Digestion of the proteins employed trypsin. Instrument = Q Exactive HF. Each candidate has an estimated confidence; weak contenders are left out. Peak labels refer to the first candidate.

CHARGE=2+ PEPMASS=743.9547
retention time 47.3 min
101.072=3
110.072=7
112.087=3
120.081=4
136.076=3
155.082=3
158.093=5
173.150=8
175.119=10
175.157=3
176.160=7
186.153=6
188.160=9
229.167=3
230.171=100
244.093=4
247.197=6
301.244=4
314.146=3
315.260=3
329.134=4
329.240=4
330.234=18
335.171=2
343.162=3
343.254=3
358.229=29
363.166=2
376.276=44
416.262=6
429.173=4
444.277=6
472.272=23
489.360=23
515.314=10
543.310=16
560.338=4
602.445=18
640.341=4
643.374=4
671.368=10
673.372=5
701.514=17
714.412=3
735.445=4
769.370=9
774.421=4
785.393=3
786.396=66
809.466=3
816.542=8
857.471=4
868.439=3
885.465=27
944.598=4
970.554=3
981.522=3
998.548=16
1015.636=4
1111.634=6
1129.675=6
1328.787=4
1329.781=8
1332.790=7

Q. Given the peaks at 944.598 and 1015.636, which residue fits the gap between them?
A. For a gap of 71.038, the match is alanine (A), with residue mass 71.037.

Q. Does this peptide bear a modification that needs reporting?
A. Yes. What should be reported: a TMT 6/10/11-plex tag on the N-terminus and a TMT 6/10/11-plex tag on K9.

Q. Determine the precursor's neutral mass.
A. Neutral mass = 2 × (m/z − 1.00728) = 1485.895 Da.

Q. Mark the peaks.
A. 376.276 y1; 489.360 y2; 602.445 y3; 701.514 y4; 816.542 y5; 944.598 y6; 1015.636 y7; 1129.675 y8; 358.229 b1; 472.272 b2; 543.310 b3; 671.368 b4; 786.396 b5; 885.465 b6; 998.548 b7; 1111.634 b8; 769.370 b5-17; 868.439 b6-17; 981.522 b7-17; 330.234 a1; 444.277 a2; 515.314 a3; 643.374 a4; 857.471 a6; 970.554 a7; 735.445 precursor-17^2; 244.093 int. QD; 314.146 int. NAQ; 343.162 int. QDV; 429.173 int. NAQD; 101.072 imm(Q); 230.171 tag ion

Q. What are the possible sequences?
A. [+229.1629]-QNAQDVLLK[+229.1629]
Reliability: 0.99

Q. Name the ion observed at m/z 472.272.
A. That peak, m/z 472.272, is b2: the first 2 residues (QN), charge 1+.

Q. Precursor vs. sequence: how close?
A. Calculated m/z 743.9533 implies an error of +1.9 ppm.

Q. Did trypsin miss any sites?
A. No.

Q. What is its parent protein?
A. Laminin subunit beta-1 (Lamb1, P02469), residues 1477 to 1485.